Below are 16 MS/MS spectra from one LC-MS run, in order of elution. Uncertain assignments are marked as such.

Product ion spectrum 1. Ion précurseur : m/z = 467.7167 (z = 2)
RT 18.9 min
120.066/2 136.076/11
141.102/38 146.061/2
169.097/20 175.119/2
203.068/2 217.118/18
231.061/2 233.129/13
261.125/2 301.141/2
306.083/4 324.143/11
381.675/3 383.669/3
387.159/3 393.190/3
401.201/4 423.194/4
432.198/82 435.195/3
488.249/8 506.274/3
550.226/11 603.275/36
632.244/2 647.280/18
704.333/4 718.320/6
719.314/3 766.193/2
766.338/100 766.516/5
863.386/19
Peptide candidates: {"APYDRDPT": "99%"}
Interpreted peaks:
120.066/2[y1] 136.076/11[immonium Y]
141.102/38[a2] 146.061/2[?]
169.097/20[b2] 175.119/2[?]
203.068/2[?] 217.118/18[y2]
231.061/2[?] 233.129/13[int(PY-CO)]
261.125/2[int(PY)] 301.141/2[?]
306.083/4[?] 324.143/11[?]
381.675/3[?] 383.669/3[y6^2]
387.159/3[?] 393.190/3[?]
401.201/4[?] 423.194/4[y7-H2O^2]
432.198/82[y7^2] 435.195/3[?]
488.249/8[y4] 506.274/3[?]
550.226/11[int(YDRD)] 603.275/36[y5]
632.244/2[?] 647.280/18[int(PYDRD)]
704.333/4[?] 718.320/6[b6]
719.314/3[?] 766.193/2[?]
766.338/100[y6] 766.516/5[?]
863.386/19[y7]

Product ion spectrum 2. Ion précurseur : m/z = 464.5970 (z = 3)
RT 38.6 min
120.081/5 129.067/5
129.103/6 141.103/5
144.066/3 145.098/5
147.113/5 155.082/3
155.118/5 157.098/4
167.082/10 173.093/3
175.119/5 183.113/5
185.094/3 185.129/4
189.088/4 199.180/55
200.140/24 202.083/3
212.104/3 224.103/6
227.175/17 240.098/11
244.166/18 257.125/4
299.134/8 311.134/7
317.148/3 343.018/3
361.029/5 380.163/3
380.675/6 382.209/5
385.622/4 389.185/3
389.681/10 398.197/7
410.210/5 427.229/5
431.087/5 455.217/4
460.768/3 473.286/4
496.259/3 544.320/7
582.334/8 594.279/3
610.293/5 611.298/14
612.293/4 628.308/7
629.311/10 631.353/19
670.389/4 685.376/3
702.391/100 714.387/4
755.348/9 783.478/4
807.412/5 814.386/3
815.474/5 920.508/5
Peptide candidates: {"NIATAHLAQNIPK via the M+1 peak": "80%"}
Interpreted peaks:
120.081/5[?] 129.067/5[?]
129.103/6[y1-H2O] 141.103/5[?]
144.066/3[?] 145.098/5[?]
147.113/5[y1] 155.082/3[?]
155.118/5[?] 157.098/4[?]
167.082/10[?] 173.093/3[?]
175.119/5[?] 183.113/5[?]
185.094/3[?] 185.129/4[?]
189.088/4[?] 199.180/55[?]
200.140/24[a2] 202.083/3[?]
212.104/3[?] 224.103/6[?]
227.175/17[?] 240.098/11[?]
244.166/18[y2] 257.125/4[?]
299.134/8[?] 311.134/7[?]
317.148/3[?] 343.018/3[?]
361.029/5[?] 380.163/3[?]
380.675/6[?] 382.209/5[b4-H2O]
385.622/4[?] 389.185/3[?]
389.681/10[?] 398.197/7[?]
410.210/5[?] 427.229/5[?]
431.087/5[?] 455.217/4[?]
460.768/3[y8^2] 473.286/4[?]
496.259/3[?] 544.320/7[?]
582.334/8[y11^2] 594.279/3[?]
610.293/5[?] 611.298/14[?]
612.293/4[?] 628.308/7[?]
629.311/10[?] 631.353/19[?]
670.389/4[y6] 685.376/3[?]
702.391/100[?] 714.387/4[?]
755.348/9[?] 783.478/4[y7]
807.412/5[?] 814.386/3[?]
815.474/5[?] 920.508/5[b9]

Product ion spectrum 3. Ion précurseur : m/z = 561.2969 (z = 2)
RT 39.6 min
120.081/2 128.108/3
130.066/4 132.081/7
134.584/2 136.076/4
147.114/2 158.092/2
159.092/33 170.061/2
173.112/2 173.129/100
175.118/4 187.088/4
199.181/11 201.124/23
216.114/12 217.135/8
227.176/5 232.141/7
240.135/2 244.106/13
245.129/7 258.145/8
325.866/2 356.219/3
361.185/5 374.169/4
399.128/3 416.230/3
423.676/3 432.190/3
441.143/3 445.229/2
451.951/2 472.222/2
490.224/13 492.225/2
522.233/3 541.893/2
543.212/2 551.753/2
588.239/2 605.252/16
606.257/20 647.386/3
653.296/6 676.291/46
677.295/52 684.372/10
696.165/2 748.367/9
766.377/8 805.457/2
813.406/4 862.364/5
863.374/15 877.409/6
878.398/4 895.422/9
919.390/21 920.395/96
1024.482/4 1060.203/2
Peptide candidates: {"ILELGSTC[Carbamidomethyl]TK": "65%"}
Interpreted peaks:
120.081/2[?] 128.108/3[?]
130.066/4[?] 132.081/7[?]
134.584/2[?] 136.076/4[?]
147.114/2[y1] 158.092/2[?]
159.092/33[?] 170.061/2[?]
173.112/2[?] 173.129/100[?]
175.118/4[?] 187.088/4[?]
199.181/11[a2] 201.124/23[?]
216.114/12[?] 217.135/8[?]
227.176/5[b2] 232.141/7[?]
240.135/2[?] 244.106/13[?]
245.129/7[?] 258.145/8[?]
325.866/2[?] 356.219/3[b3]
361.185/5[?] 374.169/4[?]
399.128/3[?] 416.230/3[?]
423.676/3[?] 432.190/3[?]
441.143/3[?] 445.229/2[?]
451.951/2[?] 472.222/2[?]
490.224/13[?] 492.225/2[?]
522.233/3[?] 541.893/2[?]
543.212/2[?] 551.753/2[?]
588.239/2[?] 605.252/16[?]
606.257/20[?] 647.386/3[?]
653.296/6[y6] 676.291/46[?]
677.295/52[?] 684.372/10[?]
696.165/2[?] 748.367/9[y7-H2O]
766.377/8[y7] 805.457/2[?]
813.406/4[?] 862.364/5[?]
863.374/15[?] 877.409/6[y8-H2O]
878.398/4[y8-NH3] 895.422/9[y8]
919.390/21[?] 920.395/96[?]
1024.482/4[?] 1060.203/2[?]

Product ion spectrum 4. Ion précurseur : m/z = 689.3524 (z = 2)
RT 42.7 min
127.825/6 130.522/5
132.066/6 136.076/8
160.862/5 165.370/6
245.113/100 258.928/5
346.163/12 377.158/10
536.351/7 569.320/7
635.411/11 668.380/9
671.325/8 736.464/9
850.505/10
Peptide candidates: {"GLITNTFRETPE": "35%"}
Interpreted peaks:
127.825/6[?] 130.522/5[?]
132.066/6[?] 136.076/8[?]
160.862/5[?] 165.370/6[?]
245.113/100[y2] 258.928/5[?]
346.163/12[y3] 377.158/10[?]
536.351/7[?] 569.320/7[?]
635.411/11[?] 668.380/9[?]
671.325/8[?] 736.464/9[?]
850.505/10[?]

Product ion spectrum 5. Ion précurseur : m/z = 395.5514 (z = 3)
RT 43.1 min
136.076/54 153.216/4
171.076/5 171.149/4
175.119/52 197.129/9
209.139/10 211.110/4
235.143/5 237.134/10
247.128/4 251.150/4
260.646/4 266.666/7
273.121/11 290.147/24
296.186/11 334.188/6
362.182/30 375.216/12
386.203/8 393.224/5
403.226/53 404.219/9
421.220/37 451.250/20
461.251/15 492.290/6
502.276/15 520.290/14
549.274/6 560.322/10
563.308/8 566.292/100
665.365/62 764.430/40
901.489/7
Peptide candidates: {"S[Dehydrated]TIHVVYLDR": "45%", "ST[Dehydrated]IHVVYLDR": "40%"}
These differ only in where the modification sits.
Interpreted peaks, assuming the first:
136.076/54[immonium Y] 153.216/4[?]
171.076/5[b2] 171.149/4[?]
175.119/52[y1] 197.129/9[?]
209.139/10[int(HV-CO)] 211.110/4[b4^2]
235.143/5[?] 237.134/10[int(HV)]
247.128/4[?] 251.150/4[int(IH)]
260.646/4[b5^2] 266.666/7[?]
273.121/11[y2-NH3] 290.147/24[y2]
296.186/11[?] 334.188/6[?]
362.182/30[?] 375.216/12[?]
386.203/8[y3-NH3] 393.224/5[a4]
403.226/53[y3] 404.219/9[?]
421.220/37[b4] 451.250/20[y7^2]
461.251/15[?] 492.290/6[a5]
502.276/15[b5-H2O] 520.290/14[b5]
549.274/6[y4-NH3] 560.322/10[?]
563.308/8[?] 566.292/100[y4]
665.365/62[y5] 764.430/40[y6]
901.489/7[y7]

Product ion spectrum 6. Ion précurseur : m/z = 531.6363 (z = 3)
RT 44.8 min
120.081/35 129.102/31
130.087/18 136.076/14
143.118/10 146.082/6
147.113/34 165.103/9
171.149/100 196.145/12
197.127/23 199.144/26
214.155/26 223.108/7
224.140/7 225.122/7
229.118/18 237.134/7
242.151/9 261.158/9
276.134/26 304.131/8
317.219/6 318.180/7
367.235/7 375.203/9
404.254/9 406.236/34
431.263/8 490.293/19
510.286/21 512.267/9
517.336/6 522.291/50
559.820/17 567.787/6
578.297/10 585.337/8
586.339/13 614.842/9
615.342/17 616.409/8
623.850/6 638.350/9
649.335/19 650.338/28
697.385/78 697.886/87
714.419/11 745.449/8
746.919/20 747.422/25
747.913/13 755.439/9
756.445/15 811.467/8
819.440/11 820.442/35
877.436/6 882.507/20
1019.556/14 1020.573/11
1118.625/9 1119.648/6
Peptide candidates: {"VVFQVHHEVLSGLK via the M+1 peak": "99%"}
Interpreted peaks:
120.081/35[immonium F] 129.102/31[y1-H2O]
130.087/18[y1-NH3] 136.076/14[?]
143.118/10[?] 146.082/6[?]
147.113/34[y1] 165.103/9[?]
171.149/100[a2] 196.145/12[?]
197.127/23[?] 199.144/26[b2]
214.155/26[?] 223.108/7[?]
224.140/7[?] 225.122/7[?]
229.118/18[int(EV)] 237.134/7[int(VH)]
242.151/9[?] 261.158/9[?]
276.134/26[int(FQ)] 304.131/8[?]
317.219/6[y3] 318.180/7[?]
367.235/7[?] 375.203/9[int(VFQ)]
404.254/9[y4] 406.236/34[?]
431.263/8[?] 490.293/19[?]
510.286/21[y9^2] 512.267/9[int(FQVH)]
517.336/6[y5] 522.291/50[?]
559.820/17[y10^2] 567.787/6[?]
578.297/10[?] 585.337/8[?]
586.339/13[?] 614.842/9[y11-H2O^2]
615.342/17[y11-NH3^2] 616.409/8[y6]
623.850/6[y11^2] 638.350/9[b11^2]
649.335/19[?] 650.338/28[?]
697.385/78[y12^2] 697.886/87[y12^2 M+1]
714.419/11[?] 745.449/8[y7]
746.919/20[y13^2] 747.422/25[y13^2 M+1]
747.913/13[?] 755.439/9[?]
756.445/15[?] 811.467/8[?]
819.440/11[?] 820.442/35[?]
877.436/6[?] 882.507/20[y8]
1019.556/14[y9] 1020.573/11[?]
1118.625/9[y10] 1119.648/6[?]

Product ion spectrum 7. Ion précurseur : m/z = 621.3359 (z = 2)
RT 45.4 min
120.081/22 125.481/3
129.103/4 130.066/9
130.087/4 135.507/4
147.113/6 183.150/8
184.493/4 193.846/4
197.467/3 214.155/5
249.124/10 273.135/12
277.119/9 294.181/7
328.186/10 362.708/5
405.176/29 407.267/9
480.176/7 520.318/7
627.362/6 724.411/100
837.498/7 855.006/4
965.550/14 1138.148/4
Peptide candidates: {"FEQLPINQPR": "80%"}
Interpreted peaks:
120.081/22[immonium F] 125.481/3[?]
129.103/4[?] 130.066/9[?]
130.087/4[?] 135.507/4[?]
147.113/6[?] 183.150/8[?]
184.493/4[?] 193.846/4[?]
197.467/3[?] 214.155/5[?]
249.124/10[a2] 273.135/12[?]
277.119/9[b2] 294.181/7[?]
328.186/10[?] 362.708/5[y6^2]
405.176/29[b3] 407.267/9[?]
480.176/7[?] 520.318/7[?]
627.362/6[y5] 724.411/100[y6]
837.498/7[y7] 855.006/4[?]
965.550/14[y8] 1138.148/4[?]

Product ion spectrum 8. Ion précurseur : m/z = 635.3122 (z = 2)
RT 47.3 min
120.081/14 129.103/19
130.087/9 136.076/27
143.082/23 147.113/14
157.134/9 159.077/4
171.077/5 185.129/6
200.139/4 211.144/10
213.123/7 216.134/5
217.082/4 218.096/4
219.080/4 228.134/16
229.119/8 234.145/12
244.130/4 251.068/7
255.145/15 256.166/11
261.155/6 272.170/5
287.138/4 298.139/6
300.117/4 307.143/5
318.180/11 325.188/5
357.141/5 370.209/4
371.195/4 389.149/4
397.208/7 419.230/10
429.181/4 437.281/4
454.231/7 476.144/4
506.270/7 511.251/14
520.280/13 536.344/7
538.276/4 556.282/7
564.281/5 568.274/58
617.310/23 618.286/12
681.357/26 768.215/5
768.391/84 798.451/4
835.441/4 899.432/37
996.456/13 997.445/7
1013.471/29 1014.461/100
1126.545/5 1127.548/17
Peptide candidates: {"AAIN[Deamidated]MSLGGGYSK": "98%"}
Interpreted peaks:
120.081/14[?] 129.103/19[y1-H2O]
130.087/9[y1-NH3] 136.076/27[immonium Y]
143.082/23[b2] 147.113/14[y1]
157.134/9[int(AI-CO)] 159.077/4[?]
171.077/5[?] 185.129/6[int(AI)]
200.139/4[?] 211.144/10[?]
213.123/7[?] 216.134/5[y2-H2O]
217.082/4[?] 218.096/4[?]
219.080/4[int(MS)] 228.134/16[int(LGG)]
229.119/8[int(IN[Deamidated])] 234.145/12[y2]
244.130/4[?] 251.068/7[?]
255.145/15[?] 256.166/11[b3]
261.155/6[?] 272.170/5[?]
287.138/4[?] 298.139/6[?]
300.117/4[?] 307.143/5[?]
318.180/11[?] 325.188/5[?]
357.141/5[?] 370.209/4[?]
371.195/4[b4] 389.149/4[?]
397.208/7[y3] 419.230/10[?]
429.181/4[?] 437.281/4[?]
454.231/7[y4] 476.144/4[?]
506.270/7[?] 511.251/14[y5]
520.280/13[?] 536.344/7[?]
538.276/4[?] 556.282/7[?]
564.281/5[y11^2] 568.274/58[y6]
617.310/23[?] 618.286/12[?]
681.357/26[y7] 768.215/5[?]
768.391/84[y8] 798.451/4[?]
835.441/4[?] 899.432/37[y9]
996.456/13[y10-H2O] 997.445/7[y10-NH3]
1013.471/29[?] 1014.461/100[y10]
1126.545/5[?] 1127.548/17[y11]

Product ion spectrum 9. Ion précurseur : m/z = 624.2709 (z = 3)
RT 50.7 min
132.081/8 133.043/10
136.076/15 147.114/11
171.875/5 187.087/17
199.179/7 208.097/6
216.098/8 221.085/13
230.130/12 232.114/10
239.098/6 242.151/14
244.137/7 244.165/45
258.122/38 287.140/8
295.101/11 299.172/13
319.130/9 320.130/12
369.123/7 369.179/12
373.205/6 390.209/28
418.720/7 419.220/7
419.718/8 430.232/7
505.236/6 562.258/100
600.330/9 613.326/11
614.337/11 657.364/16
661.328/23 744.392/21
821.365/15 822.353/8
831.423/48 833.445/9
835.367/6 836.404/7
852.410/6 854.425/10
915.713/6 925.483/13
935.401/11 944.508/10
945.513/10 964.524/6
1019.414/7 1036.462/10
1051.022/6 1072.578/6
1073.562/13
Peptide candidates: {"AWYEN[Deamidated]GITNC[Carbamidomethyl]VGDNTR": "90%"}
Interpreted peaks:
132.081/8[?] 133.043/10[immonium C(cam)]
136.076/15[immonium Y] 147.114/11[?]
171.875/5[?] 187.087/17[?]
199.179/7[?] 208.097/6[?]
216.098/8[?] 221.085/13[?]
230.130/12[a2] 232.114/10[?]
239.098/6[?] 242.151/14[?]
244.137/7[?] 244.165/45[?]
258.122/38[b2] 287.140/8[?]
295.101/11[?] 299.172/13[?]
319.130/9[?] 320.130/12[?]
369.123/7[?] 369.179/12[?]
373.205/6[?] 390.209/28[y3]
418.720/7[?] 419.220/7[?]
419.718/8[?] 430.232/7[?]
505.236/6[y4] 562.258/100[y5]
600.330/9[?] 613.326/11[?]
614.337/11[?] 657.364/16[?]
661.328/23[y6] 744.392/21[?]
821.365/15[y7] 822.353/8[?]
831.423/48[?] 833.445/9[?]
835.367/6[b7] 836.404/7[?]
852.410/6[?] 854.425/10[?]
915.713/6[?] 925.483/13[?]
935.401/11[y8] 944.508/10[?]
945.513/10[?] 964.524/6[?]
1019.414/7[y9-NH3] 1036.462/10[y9]
1051.022/6[?] 1072.578/6[?]
1073.562/13[?]

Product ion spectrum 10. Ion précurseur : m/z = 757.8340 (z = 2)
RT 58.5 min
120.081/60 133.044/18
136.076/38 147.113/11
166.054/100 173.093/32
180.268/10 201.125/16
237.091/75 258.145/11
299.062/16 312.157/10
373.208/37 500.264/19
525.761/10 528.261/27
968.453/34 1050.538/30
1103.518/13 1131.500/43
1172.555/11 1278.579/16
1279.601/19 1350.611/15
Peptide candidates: {"YNLHPVDEYFAM[Oxidation]": "90%"}
Interpreted peaks:
120.081/60[immonium F] 133.044/18[?]
136.076/38[immonium Y] 147.113/11[?]
166.054/100[y1] 173.093/32[y2-CH4SO]
180.268/10[?] 201.125/16[?]
237.091/75[y2] 258.145/11[?]
299.062/16[?] 312.157/10[int(PVD)]
373.208/37[?] 500.264/19[a4]
525.761/10[?] 528.261/27[b4]
968.453/34[b8] 1050.538/30[?]
1103.518/13[a9] 1131.500/43[b9]
1172.555/11[?] 1278.579/16[b10]
1279.601/19[?] 1350.611/15[?]

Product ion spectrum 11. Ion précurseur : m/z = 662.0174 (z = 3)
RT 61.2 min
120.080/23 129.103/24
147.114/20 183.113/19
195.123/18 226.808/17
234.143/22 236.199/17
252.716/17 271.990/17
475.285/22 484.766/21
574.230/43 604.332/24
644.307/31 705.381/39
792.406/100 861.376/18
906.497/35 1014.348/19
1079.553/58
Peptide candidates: {"LNSLHDLTGQLSTELQSK": "90%"}
Interpreted peaks:
120.080/23[?] 129.103/24[y1-H2O]
147.114/20[y1] 183.113/19[?]
195.123/18[?] 226.808/17[?]
234.143/22[y2] 236.199/17[?]
252.716/17[?] 271.990/17[?]
475.285/22[y4] 484.766/21[?]
574.230/43[?] 604.332/24[y5]
644.307/31[?] 705.381/39[y6]
792.406/100[y7] 861.376/18[?]
906.497/35[?] 1014.348/19[?]
1079.553/58[b10]

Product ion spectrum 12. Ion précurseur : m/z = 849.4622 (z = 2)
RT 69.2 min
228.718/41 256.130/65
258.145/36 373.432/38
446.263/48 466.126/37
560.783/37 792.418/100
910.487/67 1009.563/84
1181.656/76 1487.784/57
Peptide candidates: {"IPGTFTAVSTYIVAEK via the M+1 peak": "90%"}
Interpreted peaks:
228.718/41[?] 256.130/65[int(PGT)]
258.145/36[y2-H2O] 373.432/38[?]
446.263/48[y4] 466.126/37[?]
560.783/37[?] 792.418/100[y15^2]
910.487/67[y8] 1009.563/84[y9]
1181.656/76[y11] 1487.784/57[?]

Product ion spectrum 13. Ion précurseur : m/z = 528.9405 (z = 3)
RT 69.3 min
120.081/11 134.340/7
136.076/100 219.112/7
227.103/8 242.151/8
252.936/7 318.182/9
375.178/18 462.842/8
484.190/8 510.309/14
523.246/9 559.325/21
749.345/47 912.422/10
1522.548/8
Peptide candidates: {"IQAFVIYPENFDK via the M+1 peak": "90%"}
Interpreted peaks:
120.081/11[immonium F] 134.340/7[?]
136.076/100[immonium Y] 219.112/7[int(AF)]
227.103/8[int(PE)] 242.151/8[b2]
252.936/7[?] 318.182/9[int(AFV)]
375.178/18[y6^2] 462.842/8[?]
484.190/8[?] 510.309/14[?]
523.246/9[y4] 559.325/21[b5]
749.345/47[y6] 912.422/10[y7]
1522.548/8[?]

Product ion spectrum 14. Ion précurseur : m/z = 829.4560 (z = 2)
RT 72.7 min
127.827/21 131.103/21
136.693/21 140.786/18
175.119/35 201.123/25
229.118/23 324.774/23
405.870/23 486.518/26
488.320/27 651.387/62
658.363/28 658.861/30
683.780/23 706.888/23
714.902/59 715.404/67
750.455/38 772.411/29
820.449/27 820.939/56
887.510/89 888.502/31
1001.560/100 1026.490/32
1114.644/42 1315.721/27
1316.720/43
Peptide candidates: {"LDISNLNHVYSLLR via the M+1 peak": "99%"}
Interpreted peaks:
127.827/21[?] 131.103/21[?]
136.693/21[?] 140.786/18[?]
175.119/35[y1] 201.123/25[a2]
229.118/23[b2] 324.774/23[?]
405.870/23[?] 486.518/26[?]
488.320/27[y4] 651.387/62[y5]
658.363/28[y11^2] 658.861/30[y11^2 M+1]
683.780/23[?] 706.888/23[?]
714.902/59[y12^2] 715.404/67[y12^2 M+1]
750.455/38[y6] 772.411/29[y13^2]
820.449/27[parent-NH3^2] 820.939/56[?]
887.510/89[y7] 888.502/31[?]
1001.560/100[y8] 1026.490/32[?]
1114.644/42[y9] 1315.721/27[y11]
1316.720/43[y11 M+1]

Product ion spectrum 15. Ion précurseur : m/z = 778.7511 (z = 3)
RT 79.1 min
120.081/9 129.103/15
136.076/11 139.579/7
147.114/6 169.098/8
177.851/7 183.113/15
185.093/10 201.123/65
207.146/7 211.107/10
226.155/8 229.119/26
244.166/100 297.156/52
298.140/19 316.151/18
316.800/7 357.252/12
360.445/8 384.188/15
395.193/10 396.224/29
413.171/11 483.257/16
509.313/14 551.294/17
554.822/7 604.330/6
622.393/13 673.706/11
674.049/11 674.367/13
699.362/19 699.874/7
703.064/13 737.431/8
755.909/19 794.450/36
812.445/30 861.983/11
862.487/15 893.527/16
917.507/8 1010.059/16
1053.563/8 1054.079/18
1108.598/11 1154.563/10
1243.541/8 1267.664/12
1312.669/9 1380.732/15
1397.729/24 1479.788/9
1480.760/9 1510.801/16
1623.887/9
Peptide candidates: {"EVSPAQVILAW[Dioxidation]SQVGGHSVIPK": "85%"}
Interpreted peaks:
120.081/9[?] 129.103/15[y1-H2O]
136.076/11[?] 139.579/7[?]
147.114/6[y1] 169.098/8[int(PA)]
177.851/7[?] 183.113/15[?]
185.093/10[int(SP)] 201.123/65[a2]
207.146/7[?] 211.107/10[b2-H2O]
226.155/8[y2-H2O] 229.119/26[b2]
244.166/100[y2] 297.156/52[int(PAQ)]
298.140/19[b3-H2O] 316.151/18[b3]
316.800/7[?] 357.252/12[y3]
360.445/8[?] 384.188/15[int(SPAQ)]
395.193/10[b4-H2O] 396.224/29[int(PAQV)]
413.171/11[?] 483.257/16[?]
509.313/14[int(PAQVI)] 551.294/17[?]
554.822/7[?] 604.330/6[?]
622.393/13[int(PAQVIL)] 673.706/11[y19^3]
674.049/11[?] 674.367/13[?]
699.362/19[y13^2] 699.874/7[?]
703.064/13[?] 737.431/8[y7]
755.909/19[y14^2] 794.450/36[y8]
812.445/30[y15^2] 861.983/11[y16^2]
862.487/15[y16^2 M+1] 893.527/16[y9]
917.507/8[y17-NH3^2] 1010.059/16[y19^2]
1053.563/8[y20^2] 1054.079/18[?]
1108.598/11[y11] 1154.563/10[?]
1243.541/8[?] 1267.664/12[?]
1312.669/9[?] 1380.732/15[?]
1397.729/24[y13] 1479.788/9[?]
1480.760/9[?] 1510.801/16[y14]
1623.887/9[y15]

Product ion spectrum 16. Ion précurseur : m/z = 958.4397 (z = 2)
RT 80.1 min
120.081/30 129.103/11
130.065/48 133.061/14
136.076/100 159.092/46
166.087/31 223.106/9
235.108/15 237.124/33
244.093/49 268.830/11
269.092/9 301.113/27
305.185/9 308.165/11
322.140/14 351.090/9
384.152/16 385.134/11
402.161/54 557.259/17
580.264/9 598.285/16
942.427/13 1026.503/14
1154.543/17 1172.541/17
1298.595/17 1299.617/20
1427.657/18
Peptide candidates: {"DQGTPVSASDLTWSYAAF": "90%"}
Interpreted peaks:
120.081/30[immonium F] 129.103/11[?]
130.065/48[?] 133.061/14[?]
136.076/100[immonium Y] 159.092/46[immonium W]
166.087/31[y1] 223.106/9[?]
235.108/15[int(YA)] 237.124/33[y2]
244.093/49[b2] 268.830/11[?]
269.092/9[?] 301.113/27[b3]
305.185/9[?] 308.165/11[y3]
322.140/14[int(SYA)] 351.090/9[?]
384.152/16[b4-H2O] 385.134/11[b4-NH3]
402.161/54[b4] 557.259/17[int(PVSASD)]
580.264/9[b6-H2O] 598.285/16[b6]
942.427/13[?] 1026.503/14[?]
1154.543/17[b12-H2O] 1172.541/17[b12]
1298.595/17[?] 1299.617/20[?]
1427.657/18[b14-H2O]

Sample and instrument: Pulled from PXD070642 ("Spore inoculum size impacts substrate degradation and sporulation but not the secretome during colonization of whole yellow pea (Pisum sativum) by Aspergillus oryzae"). Species listed for the study: Lathyrus oleraceus and Aspergillus oryzae RIB40. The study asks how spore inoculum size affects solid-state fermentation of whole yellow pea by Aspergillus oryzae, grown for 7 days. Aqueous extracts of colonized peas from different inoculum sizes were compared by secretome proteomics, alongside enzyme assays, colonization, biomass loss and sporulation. Conditions of this sample: material: aqueous extract of colonized pea; time: 7 days; medium: whole yellow pea (solid-state fermentation). The digest was prepared with trypsin. Instrument for these spectra: Orbitrap Exploris 480.